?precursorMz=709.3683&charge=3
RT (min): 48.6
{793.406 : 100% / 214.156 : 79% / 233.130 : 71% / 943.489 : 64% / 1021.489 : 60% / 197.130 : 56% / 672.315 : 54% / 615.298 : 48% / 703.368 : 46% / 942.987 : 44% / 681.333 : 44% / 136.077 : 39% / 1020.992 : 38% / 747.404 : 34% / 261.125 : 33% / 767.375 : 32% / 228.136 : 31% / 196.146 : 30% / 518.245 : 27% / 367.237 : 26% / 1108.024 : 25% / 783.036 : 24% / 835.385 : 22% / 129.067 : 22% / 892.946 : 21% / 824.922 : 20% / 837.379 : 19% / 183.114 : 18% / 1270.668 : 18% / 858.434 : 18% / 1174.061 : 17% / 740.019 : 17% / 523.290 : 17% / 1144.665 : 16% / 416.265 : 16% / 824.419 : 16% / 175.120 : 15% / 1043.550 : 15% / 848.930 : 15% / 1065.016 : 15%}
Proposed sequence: QIGIEPPRGVLMYGPPGC(+57.02)GK (90%)
Mods: carbamidomethylation on C18 | Formula: C94H152N26O26S2 | Precursor error: +0.9 ppm | Explained intensity: 44% | Protein: 26S proteasome regulatory subunit 6B (LOC113496212, A0A7E5VS51) | Location: 190-209 | Measured neutral mass: 2125.083 Da | Order not shown by the fragments: Q1-I2, G3-E5, P6-M12, P16-K20
Annotated peaks:
ion	m/z
imm. Y	136.077
a(2)	214.156
y(5)	518.245
b(5)-H2O	523.290
y(6)	615.298
y(7)	672.315
parent-H2O³⁺	703.368
b(14)-H2O²⁺	747.404
y(15)²⁺	793.406
y(8)	835.385
y(16)-H2O²⁺	848.930
y(18)²⁺	942.987
y(18)²⁺ iso1	943.489

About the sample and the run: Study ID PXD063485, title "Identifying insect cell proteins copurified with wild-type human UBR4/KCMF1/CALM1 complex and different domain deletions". The sample comes from Trichoplusia ni. The sample: strain: High Five cells; material: purified recombinant human UBR4/KCMF1/CALM1 complex with copurified insect proteins; extract: HisTrap affinity and size-exclusion purification. Proteolysis was carried out with trypsin. The peptide ions were fragmented by HCD; the mass spectrometer was Orbitrap Exploris 480.